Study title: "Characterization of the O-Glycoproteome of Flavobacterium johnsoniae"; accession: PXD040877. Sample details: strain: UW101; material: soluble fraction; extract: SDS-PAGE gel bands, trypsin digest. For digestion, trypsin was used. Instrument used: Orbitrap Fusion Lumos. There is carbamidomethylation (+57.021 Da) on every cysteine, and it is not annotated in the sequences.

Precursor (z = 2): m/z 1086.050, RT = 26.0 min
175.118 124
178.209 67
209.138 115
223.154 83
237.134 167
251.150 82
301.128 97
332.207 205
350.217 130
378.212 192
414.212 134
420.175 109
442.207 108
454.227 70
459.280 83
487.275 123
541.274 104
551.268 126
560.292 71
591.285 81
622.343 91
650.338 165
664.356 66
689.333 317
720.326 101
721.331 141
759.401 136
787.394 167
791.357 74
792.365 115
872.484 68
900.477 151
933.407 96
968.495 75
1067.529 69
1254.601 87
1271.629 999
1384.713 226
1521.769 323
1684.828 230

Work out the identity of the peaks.
175.118,y(1)+
560.292,y(4)+
689.333,y(5)+
933.407,y(7)+
1271.629,y(10)+
1384.713,y(11)+
1521.769,y(12)+
1684.828,y(13)+
237.134,b(2)+
350.217,b(3)+
487.275,b(4)+
650.338,b(5)+
787.394,b(6)+
900.477,b(7)+
1254.601,y(10)-NH3+
332.207,b(3)-H2O+
209.138,a(2)+
459.280,a(4)+
622.343,a(5)+
759.401,a(6)+
872.484,a(7)+
223.154,internal IH-CO
251.150,internal IH
301.128,internal HY
414.212,internal IHY
551.268,internal IHYH

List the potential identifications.
HVIHYHLPLKEDEFTHR
Confidence in the match: almost certain
Alternatives: none close

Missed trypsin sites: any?
1 found, after K10.

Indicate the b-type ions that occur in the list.
b2, b3, b4, b5, b6 and b7.

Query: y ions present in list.
y1, y4, y5, y7, y10, y11, y12 and y13.

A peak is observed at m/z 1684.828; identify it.
That's y(13)+ at m/z 1684.828, in other words the last 13 residues (YHLPLKEDEFTHR), charge 1+.